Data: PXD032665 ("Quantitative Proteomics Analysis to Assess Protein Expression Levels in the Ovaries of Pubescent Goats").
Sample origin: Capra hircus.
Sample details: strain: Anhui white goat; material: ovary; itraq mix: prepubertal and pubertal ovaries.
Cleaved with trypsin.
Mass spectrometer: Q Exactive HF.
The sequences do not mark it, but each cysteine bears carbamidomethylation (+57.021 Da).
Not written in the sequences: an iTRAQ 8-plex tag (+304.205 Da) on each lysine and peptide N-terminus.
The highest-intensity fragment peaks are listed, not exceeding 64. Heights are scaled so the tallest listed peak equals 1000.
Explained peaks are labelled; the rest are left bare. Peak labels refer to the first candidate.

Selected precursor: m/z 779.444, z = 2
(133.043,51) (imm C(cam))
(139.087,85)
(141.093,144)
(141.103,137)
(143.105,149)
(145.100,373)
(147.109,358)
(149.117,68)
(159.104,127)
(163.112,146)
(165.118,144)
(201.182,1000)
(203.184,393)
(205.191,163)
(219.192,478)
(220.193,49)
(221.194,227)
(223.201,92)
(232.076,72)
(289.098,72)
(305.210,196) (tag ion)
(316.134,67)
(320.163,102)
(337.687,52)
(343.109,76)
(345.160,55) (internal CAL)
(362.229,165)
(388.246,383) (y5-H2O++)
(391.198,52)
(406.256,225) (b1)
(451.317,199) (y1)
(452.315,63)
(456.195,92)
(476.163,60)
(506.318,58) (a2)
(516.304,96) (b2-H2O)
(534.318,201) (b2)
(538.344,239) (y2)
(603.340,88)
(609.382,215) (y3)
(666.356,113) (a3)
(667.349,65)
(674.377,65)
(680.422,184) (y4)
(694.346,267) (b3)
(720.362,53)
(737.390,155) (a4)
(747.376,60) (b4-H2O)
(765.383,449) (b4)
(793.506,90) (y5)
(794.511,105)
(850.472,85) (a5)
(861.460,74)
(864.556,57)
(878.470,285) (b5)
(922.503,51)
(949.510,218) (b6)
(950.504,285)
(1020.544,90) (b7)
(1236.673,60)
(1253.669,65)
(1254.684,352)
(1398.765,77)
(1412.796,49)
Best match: TQCALAASK [99%]
Molecular formula: C52[13C]14H116N18[15N]2O20S
Calculated mass: 1556.8806 Da
Intensity explained: 38%
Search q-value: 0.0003
Neutral mass: 1556.873 Da